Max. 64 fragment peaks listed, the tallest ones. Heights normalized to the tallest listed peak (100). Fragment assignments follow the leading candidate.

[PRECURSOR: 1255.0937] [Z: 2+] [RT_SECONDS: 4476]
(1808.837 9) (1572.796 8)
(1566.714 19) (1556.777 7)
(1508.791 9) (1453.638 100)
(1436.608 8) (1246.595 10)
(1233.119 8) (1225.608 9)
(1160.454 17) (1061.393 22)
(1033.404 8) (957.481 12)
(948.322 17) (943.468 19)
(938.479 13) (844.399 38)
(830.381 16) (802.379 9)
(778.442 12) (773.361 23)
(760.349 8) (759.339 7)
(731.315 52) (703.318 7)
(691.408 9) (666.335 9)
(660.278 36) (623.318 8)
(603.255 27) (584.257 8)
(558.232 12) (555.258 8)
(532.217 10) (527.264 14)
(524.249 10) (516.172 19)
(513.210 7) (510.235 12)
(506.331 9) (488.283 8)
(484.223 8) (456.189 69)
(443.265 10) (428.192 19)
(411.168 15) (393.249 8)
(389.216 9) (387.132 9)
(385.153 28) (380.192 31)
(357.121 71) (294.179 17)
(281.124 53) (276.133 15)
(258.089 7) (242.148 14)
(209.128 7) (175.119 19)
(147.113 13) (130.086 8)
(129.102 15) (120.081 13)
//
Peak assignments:
- 147.113: y1+
- 294.179: y2+
- 393.249: y3+
- 506.331: y4+
- 691.408: y6+
- 778.442: y7+
- 938.479: y8+
- 1453.638: y12+
- 1566.714: y13+
- 456.189: b5+
- 555.258: b6+
- 759.339: b8+
- 830.381: b9+
- 943.468: b10+
- 129.102: y1-H2O+
- 130.086: y1-NH3+
- 1436.608: y12-NH3+
- 428.192: a5+
- 527.264: a6+
- 1246.595: prec-NH3++
- 242.148: internal GAL
- 276.133: internal FGA
- 357.121: internal AD(-h2o)GM
- 385.153: internal D(-h2o)GMV
- 387.132: internal PC(cam)E
- 389.216: internal FGAL
- 488.283: internal QLVF
- 516.172: internal PC(cam)EE
- 120.081: Imm-F
Shortlist: {"VAD(-h2o)GMVFGALLPC(cam)EEC(cam)SGQLVFK": "likely, 80%", "another sequence or form": "unlikely, 20%"}

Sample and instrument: Sample source (organism): Homo sapiens. Experimental condition: strain: HEK293T; material: nuclear extract pull-down; extract: mononucleosome pull-down, in-gel digest; bait: H2AK119ub1 mononucleosome and unmodified H2A mononucleosome mixed. Peptides were generated by digestion with trypsin. Mass spectrometer: Q Exactive. Fragmentation method: HCD.